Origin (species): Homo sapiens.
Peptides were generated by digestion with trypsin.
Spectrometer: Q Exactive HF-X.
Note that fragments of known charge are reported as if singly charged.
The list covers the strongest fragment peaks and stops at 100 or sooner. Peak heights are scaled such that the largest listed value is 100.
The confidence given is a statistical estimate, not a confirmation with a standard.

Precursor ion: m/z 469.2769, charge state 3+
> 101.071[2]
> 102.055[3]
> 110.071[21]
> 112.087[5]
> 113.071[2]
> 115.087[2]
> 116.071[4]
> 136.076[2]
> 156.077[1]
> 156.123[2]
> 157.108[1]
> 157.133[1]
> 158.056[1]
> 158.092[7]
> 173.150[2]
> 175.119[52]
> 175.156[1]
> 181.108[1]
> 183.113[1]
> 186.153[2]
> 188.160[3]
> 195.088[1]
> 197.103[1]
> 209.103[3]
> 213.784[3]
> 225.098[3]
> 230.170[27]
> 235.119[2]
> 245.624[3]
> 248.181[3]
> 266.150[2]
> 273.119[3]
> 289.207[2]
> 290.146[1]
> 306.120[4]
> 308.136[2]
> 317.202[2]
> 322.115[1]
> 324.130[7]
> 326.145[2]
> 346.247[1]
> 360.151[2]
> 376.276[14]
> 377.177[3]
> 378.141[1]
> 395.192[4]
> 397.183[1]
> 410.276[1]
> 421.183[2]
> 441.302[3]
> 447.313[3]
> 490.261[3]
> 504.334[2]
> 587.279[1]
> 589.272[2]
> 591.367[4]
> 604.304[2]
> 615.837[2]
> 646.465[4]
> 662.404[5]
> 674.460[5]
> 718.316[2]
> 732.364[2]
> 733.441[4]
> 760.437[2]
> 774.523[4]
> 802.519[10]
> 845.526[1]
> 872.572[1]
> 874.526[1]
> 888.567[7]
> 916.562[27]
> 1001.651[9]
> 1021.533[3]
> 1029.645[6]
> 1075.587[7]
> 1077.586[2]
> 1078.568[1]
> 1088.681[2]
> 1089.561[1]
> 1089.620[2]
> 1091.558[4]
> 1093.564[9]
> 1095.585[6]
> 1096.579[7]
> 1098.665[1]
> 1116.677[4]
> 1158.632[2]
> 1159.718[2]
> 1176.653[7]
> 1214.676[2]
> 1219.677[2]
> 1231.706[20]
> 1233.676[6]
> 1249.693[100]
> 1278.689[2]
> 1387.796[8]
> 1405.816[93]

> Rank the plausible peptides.
(+229.16)-SK(+229.16)QNLSDR (confidence 99%)

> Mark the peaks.
y1 175.119
y2 290.146
y3 377.177
y4 490.261
y5 604.304
y6 732.364
y7 1089.620
b1 317.202
b2 674.460
b3 802.519
b4 916.562
b5 1029.645
b6 1116.677
b7 1231.706
y1-H2O 157.108
y1-NH3 158.092
y2-NH3 273.119
y3-NH3 360.151
y5-NH3 587.279
b6-H2O 1098.665
b7-NH3 1214.676
a1 289.207
a2 646.465
a3 774.523
a4 888.567
a5 1001.651
a6 1088.681
precursor 1405.816
Q immonium 101.071
R-NH3 immonium 112.087
intact tag 230.170

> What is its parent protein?
Phytanoyl-CoA dioxygenase domain-containing protein 1 (PHYHD1, Q5SRE7), residues 248 to 255.

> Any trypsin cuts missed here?
The sequence shows 1: after K2.

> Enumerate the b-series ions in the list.
b1, b2, b3, b4, b5, b6 and b7.